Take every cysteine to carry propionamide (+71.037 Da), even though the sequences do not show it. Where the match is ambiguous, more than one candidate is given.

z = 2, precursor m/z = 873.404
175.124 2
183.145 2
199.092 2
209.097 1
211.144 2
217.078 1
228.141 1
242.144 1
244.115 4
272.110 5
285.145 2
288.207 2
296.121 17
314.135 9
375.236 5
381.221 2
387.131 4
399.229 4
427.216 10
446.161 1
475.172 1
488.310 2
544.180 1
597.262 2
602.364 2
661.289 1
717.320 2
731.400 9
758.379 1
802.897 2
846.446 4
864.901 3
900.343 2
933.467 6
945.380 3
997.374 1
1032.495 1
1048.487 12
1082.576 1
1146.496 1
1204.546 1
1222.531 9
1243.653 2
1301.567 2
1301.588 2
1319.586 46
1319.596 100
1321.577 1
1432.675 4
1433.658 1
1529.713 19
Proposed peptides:
- DTPLPCDSDENISIR (0.99)
PTMs: only the fixed ones | Molecular formula: C71H116N20O29S | Intensity explained: 53% | Backbone bonds with an ion: 12 of 14 | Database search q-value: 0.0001 | Precursor neutral mass: 1744.793 Da
Interpreted peaks:
175.124 2 unknown
183.145 2 unknown
199.092 2 unknown
209.097 1 unknown
211.144 2 int. PL
217.078 1 b2+
228.141 1 unknown
242.144 1 unknown
244.115 4 unknown
272.110 5 unknown
285.145 2 unknown
288.207 2 y2+
296.121 17 b3-H2O+
314.135 9 b3+
375.236 5 y3+
381.221 2 unknown
387.131 4 int. PCD
399.229 4 unknown
427.216 10 b4+
446.161 1 unknown
475.172 1 unknown
488.310 2 y4+
544.180 1 unknown
597.262 2 unknown
602.364 2 y5+
661.289 1 unknown
717.320 2 unknown
731.400 9 y6+
758.379 1 unknown
802.897 2 unknown
846.446 4 y7+
864.901 3 parent-NH3++
900.343 2 unknown
933.467 6 y8+
945.380 3 unknown
997.374 1 b9-H2O+
1032.495 1 unknown
1048.487 12 y9+
1082.576 1 unknown
1146.496 1 unknown
1204.546 1 y10-H2O+
1222.531 9 y10+
1243.653 2 unknown
1301.567 2 unknown
1301.588 2 y11-H2O+
1319.586 46 y11+
1319.596 100 unknown
1321.577 1 unknown
1432.675 4 y12+
1433.658 1 unknown
1529.713 19 y13+

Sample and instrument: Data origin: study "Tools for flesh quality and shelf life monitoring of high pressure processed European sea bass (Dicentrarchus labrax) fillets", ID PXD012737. Sample: Dicentrarchus labrax. The study tests how high pressure processing (600 MPa, 25 °C, 5 min) affects the quality and shelf life of European sea bass fillets stored at 2 °C, compared with unprocessed control fillets. Label-free SWATH-MS proteomics was run on pooled myofibrillar and sarcoplasmic protein extracts from control and processed fillets after short-term and long-term storage. Recorded for this sample: run type: pooled QC. Proteolysis: trypsin. Data were collected on TripleTOF 5600.